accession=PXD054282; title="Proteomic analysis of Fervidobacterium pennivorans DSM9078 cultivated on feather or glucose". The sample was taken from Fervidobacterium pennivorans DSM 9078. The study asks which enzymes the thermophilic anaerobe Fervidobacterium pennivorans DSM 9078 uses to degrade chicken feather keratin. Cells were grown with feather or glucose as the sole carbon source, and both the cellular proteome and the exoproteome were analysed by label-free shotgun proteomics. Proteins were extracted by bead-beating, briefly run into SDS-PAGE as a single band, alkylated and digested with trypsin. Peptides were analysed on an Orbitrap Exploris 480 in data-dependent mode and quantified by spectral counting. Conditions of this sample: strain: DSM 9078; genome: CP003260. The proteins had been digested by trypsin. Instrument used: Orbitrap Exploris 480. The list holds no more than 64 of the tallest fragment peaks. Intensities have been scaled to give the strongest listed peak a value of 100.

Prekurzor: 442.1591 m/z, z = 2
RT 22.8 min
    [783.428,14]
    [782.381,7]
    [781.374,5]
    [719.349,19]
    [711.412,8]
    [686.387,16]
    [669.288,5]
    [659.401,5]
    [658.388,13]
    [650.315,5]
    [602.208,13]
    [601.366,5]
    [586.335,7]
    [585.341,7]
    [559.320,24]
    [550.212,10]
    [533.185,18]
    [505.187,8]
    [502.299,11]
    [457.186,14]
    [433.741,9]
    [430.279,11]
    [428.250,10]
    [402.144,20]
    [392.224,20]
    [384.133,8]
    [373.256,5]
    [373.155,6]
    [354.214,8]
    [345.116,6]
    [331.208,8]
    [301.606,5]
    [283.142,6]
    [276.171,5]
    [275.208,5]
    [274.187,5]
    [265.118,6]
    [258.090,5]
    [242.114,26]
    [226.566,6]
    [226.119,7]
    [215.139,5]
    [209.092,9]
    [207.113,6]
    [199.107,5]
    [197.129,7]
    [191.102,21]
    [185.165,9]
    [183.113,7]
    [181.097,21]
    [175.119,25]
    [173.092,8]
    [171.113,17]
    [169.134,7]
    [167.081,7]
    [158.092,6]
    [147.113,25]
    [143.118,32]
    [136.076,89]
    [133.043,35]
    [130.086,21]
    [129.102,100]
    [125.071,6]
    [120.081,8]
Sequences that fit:
1. C[+57.0215]PSGMC[+57.0215]TA, 0.80
2. another sequence or form, 0.20
Observed mass: 882.304 Da
Ions assigned: 191.102 -> y2 +TA, 258.090 -> b2 +C[+57.0215]P, 402.144 -> b4 +SG, 533.185 -> b5 +M, 173.092 -> y2-H2O, 384.133 -> b4-H2O, 133.043 -> a1, 505.187 -> a5